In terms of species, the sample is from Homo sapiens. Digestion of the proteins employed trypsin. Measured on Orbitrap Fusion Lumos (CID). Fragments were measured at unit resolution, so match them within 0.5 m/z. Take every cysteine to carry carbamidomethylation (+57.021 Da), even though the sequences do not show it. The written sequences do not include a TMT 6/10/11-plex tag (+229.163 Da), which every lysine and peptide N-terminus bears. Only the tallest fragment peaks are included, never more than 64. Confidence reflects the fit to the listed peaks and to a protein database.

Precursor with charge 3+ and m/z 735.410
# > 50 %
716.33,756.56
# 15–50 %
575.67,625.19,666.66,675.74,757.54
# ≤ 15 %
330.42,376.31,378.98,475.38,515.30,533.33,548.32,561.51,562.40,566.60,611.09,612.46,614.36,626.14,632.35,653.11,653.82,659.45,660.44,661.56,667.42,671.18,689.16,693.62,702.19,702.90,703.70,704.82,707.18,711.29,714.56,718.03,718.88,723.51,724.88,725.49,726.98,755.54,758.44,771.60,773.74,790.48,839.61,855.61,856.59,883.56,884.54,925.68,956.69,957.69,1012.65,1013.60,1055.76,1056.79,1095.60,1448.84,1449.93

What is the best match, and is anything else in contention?
DLPVNDEHVTVPPWK 99%

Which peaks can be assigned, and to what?
376.31 = y1 | 659.45 = y3 | 756.56 = y4 | 378.98 = y4++ | 855.61 = y5 | 956.69 = y6 | 1055.76 = y7 | 883.56 = b6 | 1012.65 = b7 | 575.67 = b8++ | 625.19 = b9++ | 675.74 = b10++ | 1448.84 = b11 | 724.88 = b11++ | 773.74 = b12++ | 666.66 = b10-H2O++ | 716.33 = b11-H2O++ or b11-NH3++ | 660.44 = y3 isotope | 757.54 = y4 isotope | 856.59 = y5 isotope | 957.69 = y6 isotope | 1013.60 = b7 isotope | 1056.79 = y7 isotope

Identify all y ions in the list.
y1, y3, y4, y5, y6 and y7.

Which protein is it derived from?
Cyclin-A2 (CCNA2, P20248), residues 77 to 91.

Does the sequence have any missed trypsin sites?
Zero missed sites.

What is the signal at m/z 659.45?
It is y3 at m/z 659.45: the last 3 residues (PWK), charge 1+.